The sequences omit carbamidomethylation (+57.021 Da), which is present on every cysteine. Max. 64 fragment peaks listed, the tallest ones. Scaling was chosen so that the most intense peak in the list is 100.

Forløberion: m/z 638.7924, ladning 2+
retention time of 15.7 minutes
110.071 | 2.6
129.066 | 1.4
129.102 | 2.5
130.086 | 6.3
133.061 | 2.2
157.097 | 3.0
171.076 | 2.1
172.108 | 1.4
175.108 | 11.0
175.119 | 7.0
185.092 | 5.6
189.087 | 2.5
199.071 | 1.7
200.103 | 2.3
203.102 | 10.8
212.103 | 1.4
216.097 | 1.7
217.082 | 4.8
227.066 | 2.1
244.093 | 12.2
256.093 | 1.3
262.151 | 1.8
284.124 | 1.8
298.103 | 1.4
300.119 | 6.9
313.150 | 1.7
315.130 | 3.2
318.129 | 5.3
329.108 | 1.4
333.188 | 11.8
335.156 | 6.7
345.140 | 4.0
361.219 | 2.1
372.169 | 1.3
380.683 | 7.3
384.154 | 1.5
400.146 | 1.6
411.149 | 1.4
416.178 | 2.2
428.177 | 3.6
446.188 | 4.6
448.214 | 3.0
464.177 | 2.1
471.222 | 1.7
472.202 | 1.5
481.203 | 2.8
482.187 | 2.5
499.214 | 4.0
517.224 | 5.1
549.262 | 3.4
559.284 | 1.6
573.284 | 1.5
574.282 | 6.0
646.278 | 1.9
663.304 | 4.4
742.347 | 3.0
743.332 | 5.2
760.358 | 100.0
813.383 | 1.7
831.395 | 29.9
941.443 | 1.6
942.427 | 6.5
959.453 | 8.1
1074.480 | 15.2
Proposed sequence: TTDQAPNTDASR [0.99]
Chemical formula: C49H81N17O23
Protein match: Acrosomal protein KIAA1210 (KIAA1210, Q9ULL0)
Precursor neutral mass: 1275.570 Da
Fragment matches: 172.108 internal-QA-CO, 175.108 a(2), 175.119 y(1), 185.092 b(2)-H2O, 189.087 internal-TD-CO, 199.071 internal-TD-H2O, 200.103 internal-QA, 203.102 b(2), 212.103 internal-PN, 216.097 internal-NT, 217.082 internal-TD, 244.093 internal-DQ, 262.151 y(2), 300.119 b(3)-H2O, 313.150 internal-PNT, 315.130 internal-DQA, 318.129 b(3), 333.188 y(3), 345.140 internal-TDQ, 372.169 y(7)-NH3++, 380.683 y(7)++, 416.178 internal-TDQA, 428.177 b(4)-H2O, 446.188 b(4), 448.214 y(4), 471.222 y(9)-H2O++, 499.214 b(5)-H2O, 517.224 b(5), 549.262 y(5), 646.278 y(6)-NH3, 663.304 y(6), 742.347 y(7)-H2O, 743.332 y(7)-NH3, 760.358 y(7), 813.383 y(8)-H2O, 831.395 y(8), 941.443 y(9)-H2O, 942.427 y(9)-NH3, 959.453 y(9), 1074.480 y(10)

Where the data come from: In terms of species, the sample is from Homo sapiens. Sample details: clinical group: histologically normal; time: adult; material: ovary; extract: SDS-PAGE gel protein fractionation; method: gel fractionation, LTQ Orbitrap Elite; fraction: 16. The protease here was trypsin. Fragmented by HCD.